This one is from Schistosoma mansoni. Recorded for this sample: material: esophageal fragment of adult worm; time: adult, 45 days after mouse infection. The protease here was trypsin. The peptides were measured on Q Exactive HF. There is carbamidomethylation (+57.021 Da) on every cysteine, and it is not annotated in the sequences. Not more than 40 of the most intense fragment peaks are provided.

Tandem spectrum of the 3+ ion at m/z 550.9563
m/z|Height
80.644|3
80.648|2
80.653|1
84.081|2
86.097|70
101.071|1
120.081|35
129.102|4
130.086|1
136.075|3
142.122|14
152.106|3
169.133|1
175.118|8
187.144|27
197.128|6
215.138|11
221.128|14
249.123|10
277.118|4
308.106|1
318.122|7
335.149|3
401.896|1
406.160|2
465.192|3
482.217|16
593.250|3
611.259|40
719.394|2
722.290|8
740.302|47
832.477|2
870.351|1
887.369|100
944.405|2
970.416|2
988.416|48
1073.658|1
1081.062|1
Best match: TLAGDTPYITTEQLK (low, 60%)
Measured neutral mass: 1649.847 Da
What each peak is:
mz,ion
84.081,K-NH3 immonium
86.097,L/I immonium
101.071,Q immonium
129.102,y1-H2O
130.086,y1-NH3
136.075,Y immonium
187.144,a2
197.128,b2-H2O
215.138,b2
719.394,y6
832.477,y7
Probably co-isolated: ITFEEFCR (2+, m/z 551.25): y1 175.118, y2 335.149, y3 482.217, y4 611.259, y5 740.302, y6 887.369, y7 988.416